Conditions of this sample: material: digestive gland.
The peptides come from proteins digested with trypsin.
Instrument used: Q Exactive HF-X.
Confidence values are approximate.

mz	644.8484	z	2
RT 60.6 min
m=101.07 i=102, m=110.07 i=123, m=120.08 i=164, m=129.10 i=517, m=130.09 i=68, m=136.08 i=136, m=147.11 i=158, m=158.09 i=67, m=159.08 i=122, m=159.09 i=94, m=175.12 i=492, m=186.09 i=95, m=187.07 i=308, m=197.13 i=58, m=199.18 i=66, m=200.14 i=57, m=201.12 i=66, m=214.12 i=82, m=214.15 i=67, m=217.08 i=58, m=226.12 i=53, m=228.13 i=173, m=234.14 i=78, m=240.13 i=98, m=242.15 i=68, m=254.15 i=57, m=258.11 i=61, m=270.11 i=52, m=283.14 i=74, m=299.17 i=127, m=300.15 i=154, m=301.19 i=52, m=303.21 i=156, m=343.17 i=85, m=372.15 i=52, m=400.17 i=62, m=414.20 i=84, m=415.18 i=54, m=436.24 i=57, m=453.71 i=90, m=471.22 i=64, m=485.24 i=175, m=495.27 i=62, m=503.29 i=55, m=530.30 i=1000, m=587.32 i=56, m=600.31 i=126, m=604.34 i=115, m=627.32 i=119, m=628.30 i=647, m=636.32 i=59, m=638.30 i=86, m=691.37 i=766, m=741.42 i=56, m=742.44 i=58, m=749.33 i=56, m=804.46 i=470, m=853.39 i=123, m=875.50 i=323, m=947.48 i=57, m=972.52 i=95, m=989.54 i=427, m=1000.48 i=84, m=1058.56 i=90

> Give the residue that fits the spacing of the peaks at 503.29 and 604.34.
They sit 101.05 apart, and that matches threonine (T) (residue mass 101.05).

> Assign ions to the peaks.
y1 (175.12), y2 (303.21), y4 (503.29), y5 (604.34), y6 (691.37), y7 (804.46), y8 (875.50), y9 (989.54), y9++ (495.27), b2 (187.07), b3 (300.15), b4 (414.20), b5 (485.24), y1-NH3 (158.09), y5-NH3 (587.32), y9-NH3 (972.52), a2 (159.08), int. NA (186.09), int. LN-CO (200.14), int. IS (201.12), int. LN (228.13), int. ALN (299.17)

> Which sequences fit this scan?
DALNAISTAEKR
P(correct): 99%
Next best: -

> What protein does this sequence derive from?
40S ribosomal protein S15a (DPMN_024297, A0A9D4LNM8, Dreissena polymorpha), residues 9 to 20.

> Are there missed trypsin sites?
Yes: after K11 (1 in all).

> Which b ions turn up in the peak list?
b2, b3, b4 and b5.

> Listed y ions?
y1, y2, y4, y5, y6, y7, y8 and y9.